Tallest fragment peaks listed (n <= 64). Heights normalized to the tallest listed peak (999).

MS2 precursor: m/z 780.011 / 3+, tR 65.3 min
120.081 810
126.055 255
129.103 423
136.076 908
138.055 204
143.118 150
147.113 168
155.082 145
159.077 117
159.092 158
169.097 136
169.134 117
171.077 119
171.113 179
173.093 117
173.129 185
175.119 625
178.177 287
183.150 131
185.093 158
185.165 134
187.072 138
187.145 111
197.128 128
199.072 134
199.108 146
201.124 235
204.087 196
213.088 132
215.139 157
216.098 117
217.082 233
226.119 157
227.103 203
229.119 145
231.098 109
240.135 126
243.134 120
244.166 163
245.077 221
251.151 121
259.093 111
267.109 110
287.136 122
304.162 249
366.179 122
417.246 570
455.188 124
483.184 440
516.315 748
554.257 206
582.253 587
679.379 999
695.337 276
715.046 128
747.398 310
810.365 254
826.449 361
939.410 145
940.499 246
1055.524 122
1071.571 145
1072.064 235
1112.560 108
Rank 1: TDEHVIDQ[+0.9840]GDDGDNFYVIER
How sure: confident
Mods: deamidation on Q8
Molecular formula: C99H144N26O40
Intensity explained: 62%
Protein match: cAMP-dependent protein kinase type II-alpha regulatory subunit (Prkar2a, P12367)
Protein positions: 159-178
Species: Mus musculus
Observed mass: 2337.011 Da
Residues the ladder does not order: T1-D2, E3-H4, G9-G12
Peak assignments:
120.081,imm. F
136.076,imm. Y
159.077,internal Q[+0.9840]G-CO
175.119,y1
187.072,internal Q[+0.9840]G
199.072,b2-H2O
201.124,internal ID-CO
215.139,internal IE-CO
217.082,b2
229.119,internal ID
243.134,internal IE
245.077,internal DE
267.109,internal EH
287.136,y2-NH3
304.162,y2
366.179,internal EHV
417.246,y3
455.188,a4
483.184,b4
516.315,y4
554.257,a5
582.253,b5
679.379,y5
695.337,b6
810.365,b7
826.449,y6
939.410,b8
940.499,y7
1055.524,y8

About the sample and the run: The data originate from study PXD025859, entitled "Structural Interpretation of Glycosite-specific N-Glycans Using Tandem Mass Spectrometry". Sample conditions: organism: Mus musculus; material: brain; treatment: sialidase. The peptides come from proteins digested with trypsin. Mass spectrometer Orbitrap Fusion Lumos, fragmentation HCD.